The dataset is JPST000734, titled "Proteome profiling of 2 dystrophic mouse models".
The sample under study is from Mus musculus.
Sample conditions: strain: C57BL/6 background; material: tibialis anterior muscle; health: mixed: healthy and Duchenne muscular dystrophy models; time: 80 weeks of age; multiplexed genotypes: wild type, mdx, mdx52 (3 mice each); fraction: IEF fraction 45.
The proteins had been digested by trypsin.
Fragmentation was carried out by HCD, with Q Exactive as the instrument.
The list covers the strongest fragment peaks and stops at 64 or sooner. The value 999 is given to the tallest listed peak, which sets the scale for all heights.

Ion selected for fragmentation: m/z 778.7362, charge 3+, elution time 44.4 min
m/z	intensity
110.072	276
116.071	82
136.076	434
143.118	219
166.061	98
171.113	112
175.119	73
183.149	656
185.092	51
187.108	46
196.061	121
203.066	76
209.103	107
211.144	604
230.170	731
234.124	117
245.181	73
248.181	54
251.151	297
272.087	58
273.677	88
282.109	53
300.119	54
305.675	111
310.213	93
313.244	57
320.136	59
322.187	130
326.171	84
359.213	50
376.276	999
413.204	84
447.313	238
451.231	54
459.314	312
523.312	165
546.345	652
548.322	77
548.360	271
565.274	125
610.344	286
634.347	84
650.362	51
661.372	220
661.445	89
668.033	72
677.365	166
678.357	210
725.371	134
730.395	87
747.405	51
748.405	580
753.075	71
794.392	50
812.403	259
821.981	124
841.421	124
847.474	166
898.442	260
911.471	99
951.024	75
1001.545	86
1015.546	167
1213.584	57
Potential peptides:
1. IHAENLYGISDPLVSDSM(+15.99)K(+229.16) (99%)
Monoisotopic mass: 2333.1776 Da; Bond coverage: 14 of 18; Source protein: Titin (Ttn, A2ASS6); Neutral mass: 2333.187 Da; Residues the ladder does not order: I1-H2, I9-D11, P12-L13
Ions assigned: 376.276 is y1 | 523.312 is y2 | 610.344 is y3 | 305.675 is y3²⁺ | 725.371 is y4 | 812.403 is y5 | 911.471 is y6 | 251.151 is b2 | 322.187 is b3 | 451.231 is b4 | 565.274 is b5 | 678.357 is b6 | 841.421 is b7 | 898.442 is b8 | 1213.584 is b11 | 459.314 is y2-CH4SO | 546.345 is y3-CH4SO | 273.677 is y3-CH4SO²⁺ | 661.372 is y4-CH4SO | 748.405 is y5-CH4SO | 794.392 is y5-H2O | 847.474 is y6-CH4SO | 650.362 is a6 | 282.109 is internal-SDP-H2O | 300.119 is internal-SDP | 310.213 is internal-PLV | 326.171 is internal-DPL | 413.204 is internal-ISDP | 110.072 is immonium H | 136.076 is immonium Y | 230.170 is tag ion